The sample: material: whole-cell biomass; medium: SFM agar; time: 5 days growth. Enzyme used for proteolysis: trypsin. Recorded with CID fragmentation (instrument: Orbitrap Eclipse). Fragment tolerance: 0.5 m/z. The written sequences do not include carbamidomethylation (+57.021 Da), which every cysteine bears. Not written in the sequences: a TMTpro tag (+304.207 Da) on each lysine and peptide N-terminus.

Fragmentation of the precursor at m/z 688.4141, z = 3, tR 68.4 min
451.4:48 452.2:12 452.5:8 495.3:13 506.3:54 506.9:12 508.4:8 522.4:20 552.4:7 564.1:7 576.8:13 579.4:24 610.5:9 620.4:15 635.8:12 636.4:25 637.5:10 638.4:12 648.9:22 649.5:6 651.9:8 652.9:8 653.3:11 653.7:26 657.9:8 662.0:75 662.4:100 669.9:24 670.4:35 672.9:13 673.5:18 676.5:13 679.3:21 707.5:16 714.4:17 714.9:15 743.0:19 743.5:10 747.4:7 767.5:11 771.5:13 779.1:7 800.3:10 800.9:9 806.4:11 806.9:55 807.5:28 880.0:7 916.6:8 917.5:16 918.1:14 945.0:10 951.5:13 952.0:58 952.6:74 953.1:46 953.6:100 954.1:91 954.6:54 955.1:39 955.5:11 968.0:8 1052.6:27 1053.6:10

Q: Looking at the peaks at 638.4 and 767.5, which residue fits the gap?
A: The difference is 129.1, which corresponds to glutamate (E), residue mass 129.0.

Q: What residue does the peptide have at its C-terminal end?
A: The residue is lysine (K).

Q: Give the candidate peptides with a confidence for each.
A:
1) FSVEGIDKQK | high

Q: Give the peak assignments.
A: y1 451.4, y4 2+ 564.1, y2 579.4, a3 610.5, y5 2+ or b3-H2O 620.4, b3 638.4, y6 2+ 648.9, b8 2+ 743.0, b4 767.5, y9 2+ or b5-H2O 806.4, b7 1052.6, b7 M+1 1053.6

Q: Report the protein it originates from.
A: Large ribosomal subunit protein uL6 (rplF, A0ABY3WJQ5), residues 132 to 141.

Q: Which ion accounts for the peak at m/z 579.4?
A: For m/z 579.4, the assignment is y2: the last 2 residues (QK), charge 1+.

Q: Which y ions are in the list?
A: y1, y2, y4 and y6.

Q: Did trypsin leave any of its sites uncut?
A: 1, C-terminal to K8.